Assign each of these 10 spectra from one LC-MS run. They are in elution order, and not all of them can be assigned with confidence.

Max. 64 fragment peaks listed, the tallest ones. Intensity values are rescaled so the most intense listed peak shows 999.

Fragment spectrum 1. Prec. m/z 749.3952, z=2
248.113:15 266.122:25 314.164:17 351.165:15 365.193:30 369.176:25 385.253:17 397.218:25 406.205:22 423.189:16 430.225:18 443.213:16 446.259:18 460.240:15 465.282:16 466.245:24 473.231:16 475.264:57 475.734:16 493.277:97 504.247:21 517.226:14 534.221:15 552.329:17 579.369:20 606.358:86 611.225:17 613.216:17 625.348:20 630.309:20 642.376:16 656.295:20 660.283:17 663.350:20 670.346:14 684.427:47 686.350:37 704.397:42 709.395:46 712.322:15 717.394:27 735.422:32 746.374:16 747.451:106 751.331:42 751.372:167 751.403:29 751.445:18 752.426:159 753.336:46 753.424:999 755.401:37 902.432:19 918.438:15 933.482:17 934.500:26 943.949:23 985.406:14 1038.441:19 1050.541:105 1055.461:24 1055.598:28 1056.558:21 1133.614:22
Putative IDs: no confident match

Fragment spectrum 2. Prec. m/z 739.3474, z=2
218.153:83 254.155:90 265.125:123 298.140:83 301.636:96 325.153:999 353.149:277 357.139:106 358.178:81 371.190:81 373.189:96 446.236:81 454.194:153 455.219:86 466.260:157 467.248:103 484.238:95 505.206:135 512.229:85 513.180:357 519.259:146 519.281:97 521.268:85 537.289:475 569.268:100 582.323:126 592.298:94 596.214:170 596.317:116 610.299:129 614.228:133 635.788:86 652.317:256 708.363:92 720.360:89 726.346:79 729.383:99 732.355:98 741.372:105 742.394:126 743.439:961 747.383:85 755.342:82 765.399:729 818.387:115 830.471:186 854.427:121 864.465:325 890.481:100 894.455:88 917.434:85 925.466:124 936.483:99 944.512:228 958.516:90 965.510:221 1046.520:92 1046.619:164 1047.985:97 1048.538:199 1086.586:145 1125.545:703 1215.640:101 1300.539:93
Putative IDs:
#1 [Delta:H(2)C(2)]-YYC[Carbamidomethyl]TVIDAPGHR [probable]
Marked peaks:
a2: 325.153
y7: 765.399
y10: 1125.545
y5: 537.289
b3: 513.180
y8: 864.465
b2: 353.149
y6: 652.317
y9: 965.510
b4-H2O: 596.214
b4: 614.228
y7-H2O: 747.383

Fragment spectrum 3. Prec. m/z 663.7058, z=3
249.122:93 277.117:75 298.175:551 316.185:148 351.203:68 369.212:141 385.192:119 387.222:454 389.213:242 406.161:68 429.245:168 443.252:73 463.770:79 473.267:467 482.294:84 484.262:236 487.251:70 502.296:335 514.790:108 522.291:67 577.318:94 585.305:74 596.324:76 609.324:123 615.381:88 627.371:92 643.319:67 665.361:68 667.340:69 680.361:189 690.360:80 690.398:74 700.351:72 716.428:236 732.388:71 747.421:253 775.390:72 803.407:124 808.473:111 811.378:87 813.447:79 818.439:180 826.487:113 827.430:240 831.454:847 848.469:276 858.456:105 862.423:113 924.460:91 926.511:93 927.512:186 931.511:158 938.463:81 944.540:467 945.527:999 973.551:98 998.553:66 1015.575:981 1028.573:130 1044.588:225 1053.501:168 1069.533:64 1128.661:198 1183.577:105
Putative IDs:
#1 IKPGMVVTFAPTGLTTEVK [probable]
Marked peaks:
y9: 945.527
int(LTT-H2O): 298.175
y9++: 473.267
y8: 848.469
y7: 747.421
b10: 1044.588
y9-H2O: 927.512
int(LTT): 316.185
int(PTGL): 369.212
int(PGMV): 385.192
b8: 826.487
b8-H2O: 808.473
b9: 973.551
y5: 577.318
int(PGMVVT): 585.305
y6: 690.398
y10-H2O: 998.553

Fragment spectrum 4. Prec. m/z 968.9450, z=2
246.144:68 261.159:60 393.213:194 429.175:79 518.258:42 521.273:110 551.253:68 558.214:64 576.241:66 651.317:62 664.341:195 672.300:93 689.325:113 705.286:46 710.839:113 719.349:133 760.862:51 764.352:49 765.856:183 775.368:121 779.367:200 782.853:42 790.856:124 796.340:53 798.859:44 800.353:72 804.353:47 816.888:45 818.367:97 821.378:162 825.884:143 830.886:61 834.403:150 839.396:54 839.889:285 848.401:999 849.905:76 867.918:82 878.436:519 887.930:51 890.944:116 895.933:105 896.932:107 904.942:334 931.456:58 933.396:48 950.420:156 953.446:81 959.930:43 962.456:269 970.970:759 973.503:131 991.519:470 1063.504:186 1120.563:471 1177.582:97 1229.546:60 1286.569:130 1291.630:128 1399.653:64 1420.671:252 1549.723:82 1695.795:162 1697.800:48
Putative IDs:
#1 MASTFIGN[Deamidated]STSIQEM[Oxidation]FR [favoured]
Marked peaks:
y11: 1286.569
y12: 1399.653
b6: 651.317
y10: 1229.546
p-H2O++: 959.930

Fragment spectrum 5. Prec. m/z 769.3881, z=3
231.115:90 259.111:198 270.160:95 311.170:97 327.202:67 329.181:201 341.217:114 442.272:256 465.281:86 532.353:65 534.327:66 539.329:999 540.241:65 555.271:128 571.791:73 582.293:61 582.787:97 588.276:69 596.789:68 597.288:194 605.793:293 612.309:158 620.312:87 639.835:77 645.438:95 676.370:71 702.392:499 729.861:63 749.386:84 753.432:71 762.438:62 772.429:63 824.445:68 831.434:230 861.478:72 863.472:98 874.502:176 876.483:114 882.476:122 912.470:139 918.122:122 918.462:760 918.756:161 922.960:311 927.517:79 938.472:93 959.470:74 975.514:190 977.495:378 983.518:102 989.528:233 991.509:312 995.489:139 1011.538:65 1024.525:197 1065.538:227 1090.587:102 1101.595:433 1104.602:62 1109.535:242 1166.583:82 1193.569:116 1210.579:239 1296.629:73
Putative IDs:
#1 [Delta:H(2)C(2)]-MTPTKPMVVETFSEYPPLGR [probable]
Marked peaks:
y5: 539.329
y8: 918.462
y6: 702.392
y4: 442.272
y7: 831.434
y9: 1065.538
b2: 259.111
y18++: 1024.525
b11-H2O++: 612.309
b8: 912.470
a2: 231.115
y10: 1166.583
int(PTK): 327.202
b9: 1011.538
b13-NH3++: 729.861

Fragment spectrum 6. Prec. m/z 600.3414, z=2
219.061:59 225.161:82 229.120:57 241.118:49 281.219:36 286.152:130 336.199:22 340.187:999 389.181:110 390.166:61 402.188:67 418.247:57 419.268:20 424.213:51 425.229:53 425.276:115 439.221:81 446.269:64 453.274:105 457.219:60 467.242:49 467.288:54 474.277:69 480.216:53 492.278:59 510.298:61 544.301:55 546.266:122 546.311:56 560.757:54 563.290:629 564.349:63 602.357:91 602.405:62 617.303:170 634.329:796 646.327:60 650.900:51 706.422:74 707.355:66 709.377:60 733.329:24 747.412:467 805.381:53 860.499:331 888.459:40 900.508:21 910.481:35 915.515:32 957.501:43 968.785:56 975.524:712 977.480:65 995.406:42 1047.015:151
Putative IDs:
#1 [Delta:H(2)C(2)]-VVDLLAPYQR [probable]
Marked peaks:
b3: 340.187
y5: 634.329
y8: 975.524
y4: 563.290
y6: 747.412
y7: 860.499
y5-NH3: 617.303
y2-NH3: 286.152
y4-NH3: 546.266
a4: 425.276
int(PYQ): 389.181
b4: 453.274
b2: 225.161
int(DL): 229.120
y8-H2O: 957.501

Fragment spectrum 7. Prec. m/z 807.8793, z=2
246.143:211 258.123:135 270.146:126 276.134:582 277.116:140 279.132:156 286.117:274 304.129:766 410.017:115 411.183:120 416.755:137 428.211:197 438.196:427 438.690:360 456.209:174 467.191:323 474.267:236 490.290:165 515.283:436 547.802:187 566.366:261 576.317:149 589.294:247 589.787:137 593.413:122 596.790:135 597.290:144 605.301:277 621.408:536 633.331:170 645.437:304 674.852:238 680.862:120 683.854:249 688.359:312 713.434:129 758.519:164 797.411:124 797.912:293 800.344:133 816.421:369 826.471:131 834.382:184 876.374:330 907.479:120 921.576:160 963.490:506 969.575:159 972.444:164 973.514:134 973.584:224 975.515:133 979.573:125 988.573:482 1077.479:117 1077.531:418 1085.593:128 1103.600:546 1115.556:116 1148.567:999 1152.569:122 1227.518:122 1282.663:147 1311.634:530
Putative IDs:
#1 [Acetyl]-NFYANFQVDEIGR [probable]
Marked peaks:
y10: 1148.567
b2: 304.129
a2: 276.134
y11: 1311.634
y8: 963.490
y9: 1077.531
y7: 816.421
b3: 467.191
y6: 688.359
b2-H2O: 286.117
y5: 589.294
y4: 474.267

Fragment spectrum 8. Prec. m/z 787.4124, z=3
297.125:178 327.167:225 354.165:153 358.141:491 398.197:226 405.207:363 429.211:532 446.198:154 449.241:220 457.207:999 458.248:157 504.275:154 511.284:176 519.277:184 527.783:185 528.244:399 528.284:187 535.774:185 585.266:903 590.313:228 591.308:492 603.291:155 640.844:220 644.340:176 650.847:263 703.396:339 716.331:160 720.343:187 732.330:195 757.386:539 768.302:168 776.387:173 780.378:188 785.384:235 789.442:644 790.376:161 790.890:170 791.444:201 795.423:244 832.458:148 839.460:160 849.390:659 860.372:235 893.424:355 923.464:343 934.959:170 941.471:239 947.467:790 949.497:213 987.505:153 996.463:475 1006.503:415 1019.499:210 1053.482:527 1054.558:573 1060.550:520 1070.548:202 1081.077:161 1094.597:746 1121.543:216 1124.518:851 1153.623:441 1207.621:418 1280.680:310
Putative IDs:
#1 RVADDLSPSIVFIDEIDAVGTK [probable]
Marked peaks:
y9: 947.467
b10: 1054.558
b7: 757.386
y10: 1060.550
b11: 1153.623
y11: 1207.621
b9-H2O: 923.464
y7: 703.396
b12++: 650.847
b9: 941.471
y6: 590.313
b6-NH3++: 327.167
b10++ isotope: 528.284
b10++: 527.783
b17-NH3++: 934.959

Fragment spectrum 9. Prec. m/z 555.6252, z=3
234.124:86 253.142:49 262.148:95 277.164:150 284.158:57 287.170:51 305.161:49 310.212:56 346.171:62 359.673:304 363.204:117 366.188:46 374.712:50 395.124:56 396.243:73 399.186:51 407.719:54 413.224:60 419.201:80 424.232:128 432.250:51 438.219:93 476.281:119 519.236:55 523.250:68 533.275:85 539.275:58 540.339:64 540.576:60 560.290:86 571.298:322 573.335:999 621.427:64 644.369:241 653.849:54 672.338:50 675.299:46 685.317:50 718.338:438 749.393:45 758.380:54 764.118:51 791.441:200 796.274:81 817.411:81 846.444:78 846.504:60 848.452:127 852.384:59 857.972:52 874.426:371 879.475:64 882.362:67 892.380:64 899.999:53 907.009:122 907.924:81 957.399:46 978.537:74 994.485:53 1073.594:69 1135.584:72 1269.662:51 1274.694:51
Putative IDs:
#1 [Delta:H(2)C(2)]-LHFFM[Oxidation]VGFAPLTSR [probable]
Marked peaks:
y5: 573.335
b5: 718.338
b7: 874.426
b4: 571.298
b5++: 359.673
y6: 644.369
y7: 791.441
b2: 277.164
b3: 424.232
y8: 848.452
y4: 476.281
y3: 363.204
y2: 262.148
b6: 817.411
a3: 396.243
y3-NH3: 346.171
y10-NH3++: 539.275
y5++: 287.170

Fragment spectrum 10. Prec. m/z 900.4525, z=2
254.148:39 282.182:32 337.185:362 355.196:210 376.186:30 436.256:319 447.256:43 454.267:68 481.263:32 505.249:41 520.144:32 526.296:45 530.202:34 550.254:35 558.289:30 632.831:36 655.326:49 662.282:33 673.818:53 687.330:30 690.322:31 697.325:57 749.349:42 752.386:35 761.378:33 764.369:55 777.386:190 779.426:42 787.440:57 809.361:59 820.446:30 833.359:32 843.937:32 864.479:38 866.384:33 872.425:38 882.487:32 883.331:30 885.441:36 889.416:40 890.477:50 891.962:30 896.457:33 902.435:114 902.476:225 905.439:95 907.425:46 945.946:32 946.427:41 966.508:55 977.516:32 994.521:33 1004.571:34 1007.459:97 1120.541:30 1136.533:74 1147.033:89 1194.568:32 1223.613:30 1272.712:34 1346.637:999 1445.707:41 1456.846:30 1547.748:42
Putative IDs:
#1 [Delta:H(2)C(2)]-NLTVPELTQQMWDAK [uncertain]
Marked peaks:
y11: 1346.637
b3-H2O: 337.185
b4-H2O: 436.256
b3: 355.196
y8: 1007.459
b4: 454.267
y11++: 673.818
y12: 1445.707
b2: 254.148
y9: 1120.541

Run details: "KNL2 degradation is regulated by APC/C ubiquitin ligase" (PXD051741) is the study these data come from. Derived from Arabidopsis thaliana. GS-tagged KNL2 was affinity-purified on IgG magnetic beads from PSB-D cell extracts, separated by SDS-PAGE, and the gel lanes were sliced and digested in-gel with trypsin. Peptides were run on a C18 nanoLC coupled to a maXis plus UHR-QTOF with DDA and CID. The peptides result from digestion with trypsin. Instrument of acquisition: maXis.